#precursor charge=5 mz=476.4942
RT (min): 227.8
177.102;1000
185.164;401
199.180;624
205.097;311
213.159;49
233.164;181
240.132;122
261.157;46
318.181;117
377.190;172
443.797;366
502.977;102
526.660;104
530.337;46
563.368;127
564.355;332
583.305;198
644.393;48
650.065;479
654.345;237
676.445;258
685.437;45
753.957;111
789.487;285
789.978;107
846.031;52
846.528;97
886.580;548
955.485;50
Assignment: GFLIGSIIAHQLNKPLILFRK
Confidence: confident, 99%
Modified residues: none; Chemical formula: C114H188N30O25; Mass error: -0.7 ppm; Explained intensity: 69%; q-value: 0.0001; Order not shown by the fragments: G1-F2, G5-I7, Q11-K14, P15-L16, L18-K21
Fragment ions: 177.102 [a2] | 205.097 [b2] | 233.164 [internal FL-CO] | 261.157 [internal FL] | 318.181 [b3] | 443.797 [y7++] | 502.977 [y12+++] | 526.660 [y13+++] | 563.368 [y4] | 564.355 [y14+++] | 650.065 [y17+++] | 676.445 [y5] | 685.437 [y11++] | 753.957 [y12++] | 789.487 [y13++] | 846.031 [y14++] | 846.528 [y14++ isotope] | 886.580 [y7]
Likely co-fragmented peptide: VILFGPFATFSTK, 3+, precursor 476.60. Ions: 213.159 [b2] | 530.337 [b5] | 583.305 [y5] | 654.345 [y6] | 955.485 [y9]

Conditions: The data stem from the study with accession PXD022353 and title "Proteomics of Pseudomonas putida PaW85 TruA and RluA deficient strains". The sample material stems from Pseudomonas putida KT2440. Experimental condition: strain: PaW85 (KT2440 isogenic); material: whole cells; genotype: truA deletion; medium: M9 glucose + casamino acids; time: mid-log phase. Proteins were digested with trypsin. Instrument | LTQ Orbitrap XL.